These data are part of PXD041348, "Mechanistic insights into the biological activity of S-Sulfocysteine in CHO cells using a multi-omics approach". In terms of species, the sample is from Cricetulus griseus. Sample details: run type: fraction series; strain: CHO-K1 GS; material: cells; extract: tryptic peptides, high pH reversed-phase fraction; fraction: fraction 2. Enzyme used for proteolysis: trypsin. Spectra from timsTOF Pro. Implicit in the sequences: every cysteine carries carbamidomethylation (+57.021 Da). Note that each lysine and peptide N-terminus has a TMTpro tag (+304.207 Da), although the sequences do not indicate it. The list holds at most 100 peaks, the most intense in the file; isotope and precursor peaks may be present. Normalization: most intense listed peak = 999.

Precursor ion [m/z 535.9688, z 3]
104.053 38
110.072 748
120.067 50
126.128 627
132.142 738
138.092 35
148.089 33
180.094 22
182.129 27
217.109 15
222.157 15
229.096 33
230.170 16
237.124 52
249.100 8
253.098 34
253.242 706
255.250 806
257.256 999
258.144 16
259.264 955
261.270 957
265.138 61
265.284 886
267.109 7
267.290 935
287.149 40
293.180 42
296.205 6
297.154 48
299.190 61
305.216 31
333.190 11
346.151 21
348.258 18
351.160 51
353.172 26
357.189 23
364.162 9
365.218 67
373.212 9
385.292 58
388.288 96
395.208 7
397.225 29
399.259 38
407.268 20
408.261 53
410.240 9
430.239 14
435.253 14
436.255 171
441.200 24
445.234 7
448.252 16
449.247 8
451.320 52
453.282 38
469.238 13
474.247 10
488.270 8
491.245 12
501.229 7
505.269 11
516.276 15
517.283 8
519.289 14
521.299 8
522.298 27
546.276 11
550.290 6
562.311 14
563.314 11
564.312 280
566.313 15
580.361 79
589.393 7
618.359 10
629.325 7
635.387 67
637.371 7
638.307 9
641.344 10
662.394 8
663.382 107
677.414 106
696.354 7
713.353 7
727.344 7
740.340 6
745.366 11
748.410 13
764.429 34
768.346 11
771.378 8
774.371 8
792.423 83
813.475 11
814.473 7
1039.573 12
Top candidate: MQVEHPEK 99%
Calculated mass: 1604.8842 Da | Error: +0.3 ppm | Bond coverage: 7 of 7 | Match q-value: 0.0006 | Neutral mass: 1604.885 Da
Peaks accounted for:
104.053 → Imm-M
110.072 → Imm-H
126.128 → reporter
132.142 → reporter
305.216 → cleaved tag
408.261 → a1
436.255 → b1
451.320 → y1
564.312 → b2
580.361 → y2
635.387 → a3
663.382 → b3
677.414 → y3
764.429 → a4
792.423 → b4